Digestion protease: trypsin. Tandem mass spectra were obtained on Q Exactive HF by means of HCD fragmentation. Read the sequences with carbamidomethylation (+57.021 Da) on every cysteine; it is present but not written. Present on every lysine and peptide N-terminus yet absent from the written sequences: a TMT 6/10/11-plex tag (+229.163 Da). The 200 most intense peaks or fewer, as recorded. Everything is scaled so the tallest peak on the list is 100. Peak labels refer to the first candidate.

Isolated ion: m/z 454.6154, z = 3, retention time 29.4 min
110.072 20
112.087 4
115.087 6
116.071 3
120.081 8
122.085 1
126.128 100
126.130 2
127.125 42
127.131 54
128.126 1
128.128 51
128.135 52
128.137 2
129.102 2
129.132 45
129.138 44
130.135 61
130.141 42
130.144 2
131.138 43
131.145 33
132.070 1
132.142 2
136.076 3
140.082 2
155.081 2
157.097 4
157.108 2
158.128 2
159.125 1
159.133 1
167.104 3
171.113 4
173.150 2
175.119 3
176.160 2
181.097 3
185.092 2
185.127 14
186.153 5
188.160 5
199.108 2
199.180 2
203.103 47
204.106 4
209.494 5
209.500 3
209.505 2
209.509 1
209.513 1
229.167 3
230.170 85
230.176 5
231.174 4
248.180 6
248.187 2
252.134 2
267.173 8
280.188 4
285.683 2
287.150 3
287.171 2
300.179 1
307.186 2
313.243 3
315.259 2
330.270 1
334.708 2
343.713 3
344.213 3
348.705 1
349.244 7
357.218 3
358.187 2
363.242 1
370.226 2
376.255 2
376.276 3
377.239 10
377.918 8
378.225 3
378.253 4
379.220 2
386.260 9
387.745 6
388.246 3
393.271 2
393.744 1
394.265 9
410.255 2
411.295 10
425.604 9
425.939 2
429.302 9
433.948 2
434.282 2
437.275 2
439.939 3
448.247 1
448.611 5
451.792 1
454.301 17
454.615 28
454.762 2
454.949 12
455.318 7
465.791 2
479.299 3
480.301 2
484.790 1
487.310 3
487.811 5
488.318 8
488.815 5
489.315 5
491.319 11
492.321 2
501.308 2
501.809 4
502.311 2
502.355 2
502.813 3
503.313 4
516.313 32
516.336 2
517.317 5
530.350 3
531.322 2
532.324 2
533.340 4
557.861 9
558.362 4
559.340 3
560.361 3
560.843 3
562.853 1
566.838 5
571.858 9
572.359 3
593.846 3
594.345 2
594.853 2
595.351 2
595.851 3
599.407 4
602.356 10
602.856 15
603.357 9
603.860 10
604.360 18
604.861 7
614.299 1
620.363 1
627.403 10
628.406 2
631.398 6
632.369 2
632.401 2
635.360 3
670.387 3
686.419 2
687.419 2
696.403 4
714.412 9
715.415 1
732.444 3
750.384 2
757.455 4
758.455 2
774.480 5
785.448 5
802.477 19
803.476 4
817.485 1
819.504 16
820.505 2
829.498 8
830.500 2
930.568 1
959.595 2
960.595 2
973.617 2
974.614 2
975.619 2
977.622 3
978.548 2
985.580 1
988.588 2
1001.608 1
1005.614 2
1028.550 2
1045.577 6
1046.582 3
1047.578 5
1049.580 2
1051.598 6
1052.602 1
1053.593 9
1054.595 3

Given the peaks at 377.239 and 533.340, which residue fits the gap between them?
That is a gap of 156.101, so it matches arginine (R) (residue mass 156.101).

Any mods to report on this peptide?
No reportable modification.

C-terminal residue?
Serine, written S.

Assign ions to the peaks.
203.103,y2
560.361,y3
631.398,y4
732.444,y5
829.498,y6
377.239,b1
533.340,b2
267.173,b2(2+)
802.477,b5
185.092,y2-H2O
484.790,y7-NH3(2+)
516.313,b2-NH3
307.186,b3-NH3(2+)
714.412,b4-NH3
357.218,b4-H2O(2+)
785.448,b5-NH3
571.858,b6-NH3(2+)
349.244,a1
774.480,a5
448.611,precursor-H2O(3+)
454.615,precursor(3+)
530.350,int TAK
627.403,int PTAK
112.087,immonium R-NH3
120.081,immonium F
230.170,cleaved tag
126.128,tag reporter
126.130,tag reporter
127.125,tag reporter
127.131,tag reporter
128.126,tag reporter
128.128,tag reporter
128.135,tag reporter
128.137,tag reporter
129.132,tag reporter
129.138,tag reporter
130.135,tag reporter
130.141,tag reporter
130.144,tag reporter
131.138,tag reporter
131.145,tag reporter
132.142,tag reporter+i
204.106,y2+i
231.174,cleaved tag+i
454.949,precursor(3+)+i
517.317,b2-NH3+i
572.359,b6-NH3(2+)+i
628.406,int PTAK+i
632.401,y4+i
715.415,b4-NH3+i
803.476,b5+i
830.500,y6+i

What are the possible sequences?
  FRPTAKPS - 99%

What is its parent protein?
Probable ATP-dependent RNA helicase DDX56 (DDX56, Q9NY93), residues 540 to 547.

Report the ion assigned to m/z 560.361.
m/z 560.361 is assigned as y3, that is, the last 3 residues (KPS), charge 1+.

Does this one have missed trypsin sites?
Zero.

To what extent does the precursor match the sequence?
Expected m/z 454.6150; deviation +0.8 ppm.